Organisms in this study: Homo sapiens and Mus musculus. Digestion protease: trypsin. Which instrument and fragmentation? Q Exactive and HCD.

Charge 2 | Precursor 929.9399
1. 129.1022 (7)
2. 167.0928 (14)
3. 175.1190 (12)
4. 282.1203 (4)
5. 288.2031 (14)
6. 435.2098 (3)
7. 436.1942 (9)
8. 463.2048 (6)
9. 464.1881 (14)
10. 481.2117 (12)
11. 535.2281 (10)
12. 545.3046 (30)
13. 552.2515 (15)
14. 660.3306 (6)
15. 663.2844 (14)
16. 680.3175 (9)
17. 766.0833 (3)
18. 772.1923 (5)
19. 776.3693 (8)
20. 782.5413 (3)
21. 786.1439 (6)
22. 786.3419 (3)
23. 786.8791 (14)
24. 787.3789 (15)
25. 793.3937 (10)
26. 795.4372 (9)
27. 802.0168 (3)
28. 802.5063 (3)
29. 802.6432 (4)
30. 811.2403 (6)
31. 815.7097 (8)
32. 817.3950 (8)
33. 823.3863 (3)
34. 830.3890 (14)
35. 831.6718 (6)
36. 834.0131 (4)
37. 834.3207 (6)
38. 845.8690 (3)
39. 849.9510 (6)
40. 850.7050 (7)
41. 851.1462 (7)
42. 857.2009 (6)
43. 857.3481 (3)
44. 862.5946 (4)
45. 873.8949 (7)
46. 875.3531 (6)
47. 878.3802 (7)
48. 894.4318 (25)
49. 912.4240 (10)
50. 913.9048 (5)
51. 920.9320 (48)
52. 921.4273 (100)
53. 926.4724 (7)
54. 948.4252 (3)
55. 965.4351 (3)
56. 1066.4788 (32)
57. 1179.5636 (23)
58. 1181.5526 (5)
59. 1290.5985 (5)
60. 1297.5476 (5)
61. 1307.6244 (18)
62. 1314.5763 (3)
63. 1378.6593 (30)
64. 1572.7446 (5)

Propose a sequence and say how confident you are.
QASH[Carbamidomethyl]AQLGDAYDQEIR (high)

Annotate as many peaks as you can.
175.1190 y1 | 288.2031 y2 | 545.3046 y4 | 660.3306 y5 | 823.3863 y6 | 894.4318 y7 | 1066.4788 y9 | 1179.5636 y10 | 1307.6244 y11 | 1378.6593 y12 | 1572.7446 y13 | 786.8791 y13++ | 830.3890 y14++ | 481.2117 b4 | 552.2515 b5 | 680.3175 b6 | 793.3937 b7 | 965.4351 b9 | 1314.5763 b12 | 786.3419 b14++ | 1290.5985 y11-NH3 | 463.2048 b4-H2O | 464.1881 b4-NH3 | 535.2281 b5-NH3 | 663.2844 b6-NH3 | 776.3693 b7-NH3 | 948.4252 b9-NH3 | 1297.5476 b12-NH3 | 920.9320 prec-H2O++ | 921.4273 prec-NH3++ | 282.1203 internal-SH[Carbamidomethyl] | 787.3789 y13++ iso1